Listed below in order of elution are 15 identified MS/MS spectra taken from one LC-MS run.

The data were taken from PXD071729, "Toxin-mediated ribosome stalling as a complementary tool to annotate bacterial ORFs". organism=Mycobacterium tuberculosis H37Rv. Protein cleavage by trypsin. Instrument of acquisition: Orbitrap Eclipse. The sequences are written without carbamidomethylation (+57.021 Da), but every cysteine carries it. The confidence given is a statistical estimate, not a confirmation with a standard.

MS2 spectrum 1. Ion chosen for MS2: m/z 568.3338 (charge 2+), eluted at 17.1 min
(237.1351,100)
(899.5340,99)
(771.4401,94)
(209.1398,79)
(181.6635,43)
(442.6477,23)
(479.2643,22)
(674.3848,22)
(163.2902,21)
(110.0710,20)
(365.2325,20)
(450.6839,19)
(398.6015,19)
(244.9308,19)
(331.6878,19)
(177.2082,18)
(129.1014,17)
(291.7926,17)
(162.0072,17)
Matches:
  HVKPTVAQQK: 0.90
What each peak is: b(2) (237.1351); y(8) (899.5340); y(7) (771.4401); a(2) (209.1398); y(6) (674.3848); immonium H (110.0710); b(3) (365.2325); y(1)-H2O (129.1014)

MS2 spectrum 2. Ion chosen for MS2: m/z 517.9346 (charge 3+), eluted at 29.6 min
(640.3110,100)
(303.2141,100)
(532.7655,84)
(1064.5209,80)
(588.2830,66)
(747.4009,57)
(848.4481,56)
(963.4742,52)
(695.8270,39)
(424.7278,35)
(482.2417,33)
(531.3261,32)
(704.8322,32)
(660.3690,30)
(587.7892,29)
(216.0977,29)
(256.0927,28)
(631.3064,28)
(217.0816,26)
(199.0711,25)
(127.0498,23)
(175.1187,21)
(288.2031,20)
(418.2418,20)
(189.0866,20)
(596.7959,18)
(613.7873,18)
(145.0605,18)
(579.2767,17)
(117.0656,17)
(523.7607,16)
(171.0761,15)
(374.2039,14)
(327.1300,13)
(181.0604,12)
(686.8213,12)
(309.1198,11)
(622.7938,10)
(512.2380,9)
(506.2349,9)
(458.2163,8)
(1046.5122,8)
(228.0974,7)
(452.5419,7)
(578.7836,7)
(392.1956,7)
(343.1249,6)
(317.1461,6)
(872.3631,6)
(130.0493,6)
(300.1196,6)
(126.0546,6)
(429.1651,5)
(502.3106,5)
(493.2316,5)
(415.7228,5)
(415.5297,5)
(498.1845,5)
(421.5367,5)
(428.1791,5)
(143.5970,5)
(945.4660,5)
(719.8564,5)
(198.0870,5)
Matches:
  IDDVHQGEGVAAGKR: 0.90
What each peak is: y(2) (303.2141); b(12)-H2O^2 (587.7892); y(1) (175.1187); y(5) (502.3106); y(2)-NH3^2 (143.5970); y(14)^2 (719.8564)
Apparently also in the isolation window: GSESQTDTSELDKR, 3+, precursor 518.24. Ions: b(2) (145.0605); y(3) (418.2418); y(4) (531.3261); y(5) (660.3690); y(6) (747.4009); y(7) (848.4481); y(8) (963.4742); y(9) (1064.5209)

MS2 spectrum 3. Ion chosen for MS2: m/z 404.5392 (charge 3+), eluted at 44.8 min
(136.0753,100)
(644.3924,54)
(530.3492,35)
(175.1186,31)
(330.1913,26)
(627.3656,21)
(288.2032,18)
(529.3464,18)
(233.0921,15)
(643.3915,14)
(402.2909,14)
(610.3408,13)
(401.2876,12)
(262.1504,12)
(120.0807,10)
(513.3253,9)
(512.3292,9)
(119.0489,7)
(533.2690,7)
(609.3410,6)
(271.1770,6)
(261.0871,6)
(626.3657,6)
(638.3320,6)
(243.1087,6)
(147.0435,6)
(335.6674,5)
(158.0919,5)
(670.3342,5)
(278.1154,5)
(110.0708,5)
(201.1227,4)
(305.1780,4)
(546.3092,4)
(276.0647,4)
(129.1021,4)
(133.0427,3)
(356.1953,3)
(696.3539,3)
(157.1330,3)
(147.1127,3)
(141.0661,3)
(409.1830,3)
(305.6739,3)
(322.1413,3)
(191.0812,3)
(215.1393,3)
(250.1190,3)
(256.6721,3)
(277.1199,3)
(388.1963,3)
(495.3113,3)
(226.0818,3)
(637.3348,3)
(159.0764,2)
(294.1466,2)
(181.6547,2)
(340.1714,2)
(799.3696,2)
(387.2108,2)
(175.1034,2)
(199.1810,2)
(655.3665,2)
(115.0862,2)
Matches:
  ADILEHGVDSR: 0.90
What each peak is: y(1) (175.1186); y(2) (262.1504); y(5) (533.2690); y(6)^2 (335.6674); y(1)-NH3 (158.0919); y(6) (670.3342); immonium H (110.0708); a(2) (159.0764); b(6)^2 (340.1714); y(7) (799.3696)

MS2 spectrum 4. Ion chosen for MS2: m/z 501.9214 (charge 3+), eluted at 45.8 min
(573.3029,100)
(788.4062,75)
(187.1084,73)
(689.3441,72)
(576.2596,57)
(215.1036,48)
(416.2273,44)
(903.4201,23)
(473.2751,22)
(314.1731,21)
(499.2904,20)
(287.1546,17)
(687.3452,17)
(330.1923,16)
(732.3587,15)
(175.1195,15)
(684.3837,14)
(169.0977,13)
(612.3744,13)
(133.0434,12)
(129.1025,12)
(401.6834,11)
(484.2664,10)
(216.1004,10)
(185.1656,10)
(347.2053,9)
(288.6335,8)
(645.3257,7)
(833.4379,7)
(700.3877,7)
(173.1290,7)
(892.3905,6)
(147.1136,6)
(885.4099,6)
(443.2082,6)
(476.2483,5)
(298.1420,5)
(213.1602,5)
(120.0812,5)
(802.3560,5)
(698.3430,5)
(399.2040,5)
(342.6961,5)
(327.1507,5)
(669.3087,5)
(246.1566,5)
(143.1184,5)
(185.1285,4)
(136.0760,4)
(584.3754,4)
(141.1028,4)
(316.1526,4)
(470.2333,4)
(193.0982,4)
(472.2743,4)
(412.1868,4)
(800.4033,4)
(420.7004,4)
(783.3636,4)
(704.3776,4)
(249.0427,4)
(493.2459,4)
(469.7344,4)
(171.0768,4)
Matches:
  KLADAICSGDPTGAK: 0.90
What each peak is: y(5) (473.2751); b(5) (499.2904); y(8) (732.3587); b(6) (612.3744); immonium C(cam) (133.0434); y(1)-H2O (129.1025); y(7) (645.3257); y(9) (892.3905); y(1) (147.1136)
Apparently also in the isolation window: DVVLCPGSR, 2+, precursor 501.76. Ions: y(1) (175.1195); b(2) (215.1036); b(3) (314.1731); y(4) (416.2273); y(5) (576.2596); y(6) (689.3441)

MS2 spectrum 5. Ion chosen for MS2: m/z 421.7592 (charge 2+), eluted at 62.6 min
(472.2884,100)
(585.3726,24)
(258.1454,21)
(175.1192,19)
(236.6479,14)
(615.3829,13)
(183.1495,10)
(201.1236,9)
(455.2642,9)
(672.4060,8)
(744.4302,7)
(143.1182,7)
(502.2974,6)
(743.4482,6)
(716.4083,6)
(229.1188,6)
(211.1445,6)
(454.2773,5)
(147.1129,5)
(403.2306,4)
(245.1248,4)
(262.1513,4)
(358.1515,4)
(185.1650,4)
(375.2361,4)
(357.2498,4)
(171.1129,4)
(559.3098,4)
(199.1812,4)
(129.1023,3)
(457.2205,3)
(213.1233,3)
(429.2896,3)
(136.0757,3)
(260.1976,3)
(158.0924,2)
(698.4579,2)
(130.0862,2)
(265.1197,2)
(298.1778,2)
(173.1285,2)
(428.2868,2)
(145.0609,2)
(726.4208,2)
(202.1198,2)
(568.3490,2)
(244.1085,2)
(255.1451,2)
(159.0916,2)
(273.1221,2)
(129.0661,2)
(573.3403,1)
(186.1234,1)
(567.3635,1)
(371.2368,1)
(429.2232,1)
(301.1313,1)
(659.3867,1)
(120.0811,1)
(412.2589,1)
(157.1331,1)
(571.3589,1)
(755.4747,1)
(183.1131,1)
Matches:
  SGIIPISR: 0.99
What each peak is: y(4) (472.2884); y(5) (585.3726); b(3) (258.1454); y(1) (175.1192); y(4)^2 (236.6479); internal IP-CO (183.1495); internal IS (201.1236); y(4)-NH3 (455.2642); internal GI-CO (143.1182); internal IP (211.1445); y(4)-H2O (454.2773); y(2)-NH3 (245.1248); y(2) (262.1513); y(3) (375.2361); internal GI (171.1129); y(1)-NH3 (158.0924); y(6) (698.4579); internal PIS (298.1778); internal IS-CO (173.1285); b(2) (145.0609); y(5)-NH3 (568.3490); y(5)-H2O (567.3635); y(7) (755.4747); internal IS-H2O (183.1131)
Apparently also in the isolation window: VELVLDR, 2+, precursor 422.25. Ions: b(2) (229.1188); y(3) (403.2306); y(4) (502.2974); y(5) (615.3829); y(6) (744.4302)

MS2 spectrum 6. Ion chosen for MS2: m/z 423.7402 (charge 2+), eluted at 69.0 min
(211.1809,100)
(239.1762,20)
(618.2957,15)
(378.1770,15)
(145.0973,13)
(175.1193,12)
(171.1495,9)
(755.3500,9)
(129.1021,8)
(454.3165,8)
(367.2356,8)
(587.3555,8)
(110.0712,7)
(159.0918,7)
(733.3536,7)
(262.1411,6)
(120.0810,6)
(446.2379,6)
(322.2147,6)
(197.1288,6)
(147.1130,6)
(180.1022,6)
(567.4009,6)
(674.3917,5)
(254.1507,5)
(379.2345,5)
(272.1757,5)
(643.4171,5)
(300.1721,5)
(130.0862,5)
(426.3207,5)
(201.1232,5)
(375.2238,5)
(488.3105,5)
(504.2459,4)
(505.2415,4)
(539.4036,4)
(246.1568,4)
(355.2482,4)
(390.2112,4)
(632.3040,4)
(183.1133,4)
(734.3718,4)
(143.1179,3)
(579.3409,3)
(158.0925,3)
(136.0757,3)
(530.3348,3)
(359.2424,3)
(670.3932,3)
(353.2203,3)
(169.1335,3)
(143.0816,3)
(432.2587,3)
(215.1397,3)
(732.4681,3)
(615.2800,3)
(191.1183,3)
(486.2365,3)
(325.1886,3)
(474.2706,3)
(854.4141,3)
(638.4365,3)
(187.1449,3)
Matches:
  TAWLIDK: 0.90
What each peak is: a(2) (145.0973); y(1)-H2O (129.1021); immonium W (159.0918); y(2) (262.1411); y(1) (147.1130); y(5) (674.3917); y(1)-NH3 (130.0862); y(3) (375.2238); y(4) (488.3105)
Apparently also in the isolation window: RVVVLAQEEAR, 3+, precursor 423.91. Ions: y(1) (175.1193); y(2) (246.1568); b(3) (355.2482); b(4) (454.3165); y(4) (504.2459); b(5) (567.4009); y(5) (632.3040); b(6) (638.4365)

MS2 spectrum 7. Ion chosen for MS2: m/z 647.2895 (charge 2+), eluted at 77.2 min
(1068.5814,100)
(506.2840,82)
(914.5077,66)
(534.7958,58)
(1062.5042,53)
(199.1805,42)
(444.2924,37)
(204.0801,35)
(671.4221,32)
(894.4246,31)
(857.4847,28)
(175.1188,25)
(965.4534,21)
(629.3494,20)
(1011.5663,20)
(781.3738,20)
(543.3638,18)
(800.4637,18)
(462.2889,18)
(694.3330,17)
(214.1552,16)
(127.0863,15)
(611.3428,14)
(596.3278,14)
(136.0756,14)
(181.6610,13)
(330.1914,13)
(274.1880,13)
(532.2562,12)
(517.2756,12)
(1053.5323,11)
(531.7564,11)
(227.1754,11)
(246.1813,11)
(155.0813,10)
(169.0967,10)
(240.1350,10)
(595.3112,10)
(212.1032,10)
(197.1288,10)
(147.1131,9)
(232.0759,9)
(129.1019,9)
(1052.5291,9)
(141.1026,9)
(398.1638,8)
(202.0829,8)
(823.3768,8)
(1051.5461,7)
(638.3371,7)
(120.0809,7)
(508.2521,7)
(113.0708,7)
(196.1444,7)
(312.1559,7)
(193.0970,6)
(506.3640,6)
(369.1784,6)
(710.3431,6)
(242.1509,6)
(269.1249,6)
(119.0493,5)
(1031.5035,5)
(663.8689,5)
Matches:
  CAPAAEWFGER: 0.99
What each peak is: y(9) (1062.5042); a(2) (204.0801); y(1) (175.1188); y(8) (965.4534); y(5) (694.3330); y(9)^2 13C (532.2562); y(9)^2 (531.7564); b(2) (232.0759); y(6) (823.3768); immonium F (120.0809); y(4) (508.2521)
Apparently also in the isolation window: LIGPGGEQVGIVR, 2+, precursor 647.88. Ions: b(2) (227.1754); y(2) (274.1880); y(4) (444.2924); y(5) (543.3638); y(6) (671.4221); y(7) (800.4637); y(8) (857.4847); y(9) (914.5077); y(10) (1011.5663); y(11) (1068.5814)

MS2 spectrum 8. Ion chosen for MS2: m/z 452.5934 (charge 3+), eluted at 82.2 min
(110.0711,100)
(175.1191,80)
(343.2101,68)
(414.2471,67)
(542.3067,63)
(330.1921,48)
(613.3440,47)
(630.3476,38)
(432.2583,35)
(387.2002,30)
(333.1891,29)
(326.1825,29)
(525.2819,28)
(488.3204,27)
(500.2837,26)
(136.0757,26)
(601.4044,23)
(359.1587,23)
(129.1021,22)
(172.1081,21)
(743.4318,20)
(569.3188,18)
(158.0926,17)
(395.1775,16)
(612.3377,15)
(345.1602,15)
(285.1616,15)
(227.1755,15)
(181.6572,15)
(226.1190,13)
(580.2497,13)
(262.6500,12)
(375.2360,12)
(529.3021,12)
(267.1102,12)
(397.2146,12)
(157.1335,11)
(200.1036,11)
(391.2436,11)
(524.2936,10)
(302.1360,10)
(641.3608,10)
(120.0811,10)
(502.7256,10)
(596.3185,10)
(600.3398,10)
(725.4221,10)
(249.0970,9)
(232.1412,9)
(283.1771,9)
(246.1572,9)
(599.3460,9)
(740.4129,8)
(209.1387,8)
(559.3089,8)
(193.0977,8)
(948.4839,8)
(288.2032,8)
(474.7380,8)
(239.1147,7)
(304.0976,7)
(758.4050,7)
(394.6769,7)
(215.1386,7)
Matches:
  SKLTEALAQAPAR: 0.98
What each peak is: y(1) (175.1191); y(3) (343.2101); y(4) (414.2471); y(5) (542.3067); y(6) (613.3440); b(6) (630.3476); y(3)-NH3 (326.1825); y(5)-NH3 (525.2819); y(3)^2 (172.1081); b(7) (743.4318); y(1)-NH3 (158.0926); b(6)-H2O (612.3377); internal AQ (200.1036); internal TEA (302.1360); y(6)-NH3 (596.3185); b(7)-H2O (725.4221); y(2) (246.1572); b(5) (559.3089); internal LT (215.1386)
Apparently also in the isolation window: HEQGAGHAASGYAHVTGR, 4+, precursor 452.22. Ions: y(2) (232.1412); b(2) (267.1102); y(3) (333.1891); y(4) (432.2583); y(5) (569.3188); b(6) (580.2497)

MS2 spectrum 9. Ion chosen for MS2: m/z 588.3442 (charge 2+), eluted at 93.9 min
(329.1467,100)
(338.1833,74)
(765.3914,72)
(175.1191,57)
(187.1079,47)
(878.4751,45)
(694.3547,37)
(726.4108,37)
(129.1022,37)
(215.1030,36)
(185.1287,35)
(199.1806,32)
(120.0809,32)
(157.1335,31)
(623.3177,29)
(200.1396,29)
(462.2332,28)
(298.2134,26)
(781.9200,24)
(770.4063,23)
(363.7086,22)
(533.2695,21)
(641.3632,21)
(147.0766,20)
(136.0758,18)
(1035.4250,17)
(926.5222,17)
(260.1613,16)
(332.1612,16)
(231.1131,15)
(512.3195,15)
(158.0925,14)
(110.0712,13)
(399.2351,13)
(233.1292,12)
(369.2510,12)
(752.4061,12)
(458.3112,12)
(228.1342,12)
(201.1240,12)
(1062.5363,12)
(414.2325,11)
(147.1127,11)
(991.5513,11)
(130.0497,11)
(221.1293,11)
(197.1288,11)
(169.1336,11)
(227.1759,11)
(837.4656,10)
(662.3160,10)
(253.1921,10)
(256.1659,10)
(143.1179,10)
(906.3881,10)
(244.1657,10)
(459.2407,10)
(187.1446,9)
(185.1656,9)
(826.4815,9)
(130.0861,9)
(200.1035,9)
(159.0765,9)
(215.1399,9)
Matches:
  LAIIAAGIDYR: 0.99
What each peak is: y(2) (338.1833); y(7) (765.3914); y(1) (175.1191); y(8) (878.4751); y(6) (694.3547); b(2) (185.1287); a(2) (157.1335); y(5) (623.3177); b(3) (298.2134); immonium Y (136.0758); y(1)-NH3 (158.0925); internal AIIA (369.2510); y(9) (991.5513); internal IAA (256.1659); internal AAG (200.1035)

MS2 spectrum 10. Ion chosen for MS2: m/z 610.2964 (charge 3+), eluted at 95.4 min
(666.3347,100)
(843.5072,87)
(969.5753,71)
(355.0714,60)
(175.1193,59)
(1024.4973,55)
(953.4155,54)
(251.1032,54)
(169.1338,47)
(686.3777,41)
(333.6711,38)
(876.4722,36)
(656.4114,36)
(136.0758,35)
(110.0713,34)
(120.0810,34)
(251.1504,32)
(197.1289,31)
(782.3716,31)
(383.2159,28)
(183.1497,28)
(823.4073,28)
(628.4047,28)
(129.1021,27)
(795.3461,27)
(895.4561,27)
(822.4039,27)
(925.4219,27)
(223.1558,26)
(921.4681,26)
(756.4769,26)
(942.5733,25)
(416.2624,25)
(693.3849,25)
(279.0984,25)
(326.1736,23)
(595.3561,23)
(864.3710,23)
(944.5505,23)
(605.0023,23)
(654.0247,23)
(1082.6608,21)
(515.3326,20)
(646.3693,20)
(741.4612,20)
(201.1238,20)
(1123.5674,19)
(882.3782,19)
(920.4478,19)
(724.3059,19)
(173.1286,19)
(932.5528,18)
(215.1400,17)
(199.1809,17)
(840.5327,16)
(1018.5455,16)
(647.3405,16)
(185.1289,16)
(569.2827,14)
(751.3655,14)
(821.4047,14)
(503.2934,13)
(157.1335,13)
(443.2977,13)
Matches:
  RFDGFGDSAPIPADHAR: 0.90
What each peak is: y(6) (666.3347); y(1) (175.1193); b(9) (953.4155); y(6)^2 (333.6711); y(8) (876.4722); immonium H (110.0713); immonium F (120.0810); y(3) (383.2159); b(7) (795.3461); a(9) (925.4219); b(8)-H2O (864.3710); b(8) (882.3782); y(5) (569.2827)
Apparently also in the isolation window: HLEVIALTPAR, 2+, precursor 610.36. Ions: b(2) (251.1504); y(7) (741.4612); y(8) (840.5327); y(9) (969.5753); y(10) (1082.6608)

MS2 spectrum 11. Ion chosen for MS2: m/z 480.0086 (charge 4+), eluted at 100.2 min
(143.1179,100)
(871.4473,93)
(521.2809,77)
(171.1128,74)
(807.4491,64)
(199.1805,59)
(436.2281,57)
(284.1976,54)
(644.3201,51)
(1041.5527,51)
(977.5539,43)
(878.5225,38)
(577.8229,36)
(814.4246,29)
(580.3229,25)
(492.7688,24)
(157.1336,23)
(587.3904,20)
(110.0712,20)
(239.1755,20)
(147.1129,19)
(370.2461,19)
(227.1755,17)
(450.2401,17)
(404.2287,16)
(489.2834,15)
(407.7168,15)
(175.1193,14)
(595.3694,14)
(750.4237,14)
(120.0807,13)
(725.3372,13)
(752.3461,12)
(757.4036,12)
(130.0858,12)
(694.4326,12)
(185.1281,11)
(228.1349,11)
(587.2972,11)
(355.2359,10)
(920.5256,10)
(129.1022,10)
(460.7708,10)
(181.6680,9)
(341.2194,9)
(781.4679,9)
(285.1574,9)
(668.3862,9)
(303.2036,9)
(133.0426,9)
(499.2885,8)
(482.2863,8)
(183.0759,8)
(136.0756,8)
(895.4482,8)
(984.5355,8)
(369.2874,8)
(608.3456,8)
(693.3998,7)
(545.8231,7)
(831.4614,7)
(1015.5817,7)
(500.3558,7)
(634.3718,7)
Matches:
  AQGACTITVHPLLGSHVR: 0.90
What each peak is: y(8) (878.5225); immonium H (110.0712); y(1) (175.1193); y(7) (781.4679); y(6) (668.3862); immonium C(cam) (133.0426); y(9)-H2O^2 (499.2885); b(2)-NH3 (183.0759); y(9) (1015.5817)
Apparently also in the isolation window: VAIIGLGGLGHM[Oxidation]GVK, 3+, precursor 479.95. Ions: y(1) (147.1129); b(2) (171.1128); b(3) (284.1976); y(3) (303.2036); y(4) (450.2401); y(5) (587.2972); y(6) (644.3201); y(7) (757.4036); y(8) (814.4246); y(9) (871.4473); y(10) (984.5355); y(11) (1041.5527)

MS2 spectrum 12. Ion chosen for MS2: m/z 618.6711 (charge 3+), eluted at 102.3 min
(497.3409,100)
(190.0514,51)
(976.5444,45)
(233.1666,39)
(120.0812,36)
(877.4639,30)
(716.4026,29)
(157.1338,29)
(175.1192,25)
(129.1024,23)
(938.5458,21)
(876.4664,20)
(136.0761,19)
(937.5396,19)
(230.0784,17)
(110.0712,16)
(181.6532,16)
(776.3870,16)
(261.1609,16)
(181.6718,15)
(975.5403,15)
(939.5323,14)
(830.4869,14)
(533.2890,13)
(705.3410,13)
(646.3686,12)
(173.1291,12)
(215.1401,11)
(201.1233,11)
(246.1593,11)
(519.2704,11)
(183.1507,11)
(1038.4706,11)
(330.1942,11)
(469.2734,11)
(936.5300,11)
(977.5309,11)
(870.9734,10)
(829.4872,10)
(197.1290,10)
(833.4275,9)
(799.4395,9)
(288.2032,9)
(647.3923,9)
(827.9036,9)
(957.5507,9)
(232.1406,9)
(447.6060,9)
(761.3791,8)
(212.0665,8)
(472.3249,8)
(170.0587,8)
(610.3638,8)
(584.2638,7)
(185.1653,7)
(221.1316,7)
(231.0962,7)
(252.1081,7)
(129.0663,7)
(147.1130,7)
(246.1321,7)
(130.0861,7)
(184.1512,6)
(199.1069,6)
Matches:
  QTVIAGPTEQIDELIAR: 0.90
What each peak is: y(6) (716.4026); y(1) (175.1192); y(8)-H2O (939.5323); y(2) (246.1593); y(7) (829.4872); y(8) (957.5507); y(4) (472.3249)

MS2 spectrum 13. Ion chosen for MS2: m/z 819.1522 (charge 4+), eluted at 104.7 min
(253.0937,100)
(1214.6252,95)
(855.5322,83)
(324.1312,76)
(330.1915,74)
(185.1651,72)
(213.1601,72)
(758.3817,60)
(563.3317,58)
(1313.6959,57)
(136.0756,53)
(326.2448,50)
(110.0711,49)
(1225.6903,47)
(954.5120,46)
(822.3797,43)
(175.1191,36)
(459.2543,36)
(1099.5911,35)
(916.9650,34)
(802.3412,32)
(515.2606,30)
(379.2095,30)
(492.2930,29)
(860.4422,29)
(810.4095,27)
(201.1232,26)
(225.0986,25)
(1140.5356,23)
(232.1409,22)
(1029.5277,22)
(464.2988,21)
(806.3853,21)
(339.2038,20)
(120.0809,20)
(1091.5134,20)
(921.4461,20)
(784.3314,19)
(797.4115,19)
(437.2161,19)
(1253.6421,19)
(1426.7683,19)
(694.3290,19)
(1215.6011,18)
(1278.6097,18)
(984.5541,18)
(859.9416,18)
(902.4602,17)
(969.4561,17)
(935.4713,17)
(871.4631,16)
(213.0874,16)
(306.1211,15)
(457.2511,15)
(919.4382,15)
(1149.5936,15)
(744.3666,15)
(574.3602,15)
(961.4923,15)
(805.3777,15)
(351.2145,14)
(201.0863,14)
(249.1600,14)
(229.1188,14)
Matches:
  LGAHLAPGTTVMHEGFVNYNAGTLGASM[Oxidation]VEGR: 0.90
What each peak is: internal HEG (324.1312); y(8)-CH4SO (758.3817); b(6) (563.3317); immonium Y (136.0756); immonium H (110.0711); y(8) (822.3797); y(1) (175.1191); b(18)^2 (916.9650); b(4) (379.2095); b(5) (492.2930); b(17)^2 13C (860.4422); b(16)^2 (810.4095); y(2) (232.1409); a(5) (464.2988); internal LAPG (339.2038); immonium F (120.0809); y(6) (694.3290); y(13) (1278.6097); b(17)^2 (859.9416); y(9) (935.4713); y(9)-CH4SO (871.4631); internal HEG-H2O (306.1211); b(12) (1149.5936); a(4) (351.2145)

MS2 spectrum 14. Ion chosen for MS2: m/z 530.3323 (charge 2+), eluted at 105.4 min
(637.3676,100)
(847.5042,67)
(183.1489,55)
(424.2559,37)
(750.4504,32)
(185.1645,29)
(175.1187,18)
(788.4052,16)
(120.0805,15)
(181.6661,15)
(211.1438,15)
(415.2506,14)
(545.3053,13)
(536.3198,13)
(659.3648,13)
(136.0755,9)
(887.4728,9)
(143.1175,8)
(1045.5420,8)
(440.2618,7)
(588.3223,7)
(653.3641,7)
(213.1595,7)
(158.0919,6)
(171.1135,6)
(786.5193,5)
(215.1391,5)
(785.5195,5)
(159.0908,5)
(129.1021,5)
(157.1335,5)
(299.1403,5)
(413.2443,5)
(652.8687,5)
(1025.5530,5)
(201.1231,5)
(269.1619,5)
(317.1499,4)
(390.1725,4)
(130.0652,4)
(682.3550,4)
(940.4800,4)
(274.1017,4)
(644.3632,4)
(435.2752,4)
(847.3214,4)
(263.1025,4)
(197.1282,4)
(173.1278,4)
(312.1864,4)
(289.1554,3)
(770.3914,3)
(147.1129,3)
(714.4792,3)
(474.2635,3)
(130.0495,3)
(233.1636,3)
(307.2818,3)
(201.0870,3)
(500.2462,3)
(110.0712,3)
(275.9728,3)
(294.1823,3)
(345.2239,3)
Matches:
  LVPITTFLR: 0.99
What each peak is: y(5) (637.3676); y(7) (847.5042); internal PI-CO (183.1489); y(7)^2 (424.2559); y(6) (750.4504); a(2) (185.1645); y(1) (175.1187); immonium F (120.0805); internal PI (211.1438); y(7)-H2O^2 (415.2506); y(4) (536.3198); b(2) (213.1595); y(1)-NH3 (158.0919); internal IT (215.1391); y(3) (435.2752); internal VP (197.1282)
Apparently also in the isolation window: VAIFDGTVEAYLHR, 3+, precursor 530.95. Ions: b(2) (171.1135); y(4) (588.3223); y(5) (659.3648); y(6) (788.4052); y(7) (887.4728); y(9) (1045.5420)

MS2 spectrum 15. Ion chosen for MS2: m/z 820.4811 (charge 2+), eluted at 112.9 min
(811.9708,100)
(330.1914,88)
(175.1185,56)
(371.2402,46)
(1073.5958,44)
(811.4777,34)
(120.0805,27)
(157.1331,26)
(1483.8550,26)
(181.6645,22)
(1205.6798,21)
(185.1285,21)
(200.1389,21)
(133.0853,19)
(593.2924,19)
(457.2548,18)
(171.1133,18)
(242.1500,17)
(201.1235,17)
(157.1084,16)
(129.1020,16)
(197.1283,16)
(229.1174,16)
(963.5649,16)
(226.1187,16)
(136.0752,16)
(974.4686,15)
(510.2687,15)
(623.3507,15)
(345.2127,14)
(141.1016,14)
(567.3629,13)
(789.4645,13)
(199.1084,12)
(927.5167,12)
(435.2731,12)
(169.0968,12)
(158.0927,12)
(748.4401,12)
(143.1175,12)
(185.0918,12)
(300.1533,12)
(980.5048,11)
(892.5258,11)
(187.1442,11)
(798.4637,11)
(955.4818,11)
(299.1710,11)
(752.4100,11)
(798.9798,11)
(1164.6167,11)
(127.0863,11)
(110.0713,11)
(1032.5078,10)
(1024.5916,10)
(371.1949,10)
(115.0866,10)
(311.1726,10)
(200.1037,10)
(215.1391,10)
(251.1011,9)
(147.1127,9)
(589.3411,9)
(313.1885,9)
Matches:
  RPTLVPVEAIEFLR: 0.90
What each peak is: p-NH3^2 (811.9708); y(1) (175.1185); y(9) (1073.5958); p-H2O^2 (811.4777); immonium F (120.0805); y(13) (1483.8550); b(11) (1205.6798); y(1)-H2O (157.1084); b(9) (963.5649); b(5) (567.3629); y(3) (435.2731); y(1)-NH3 (158.0927); y(6) (748.4401); internal VEA (300.1533); b(8) (892.5258)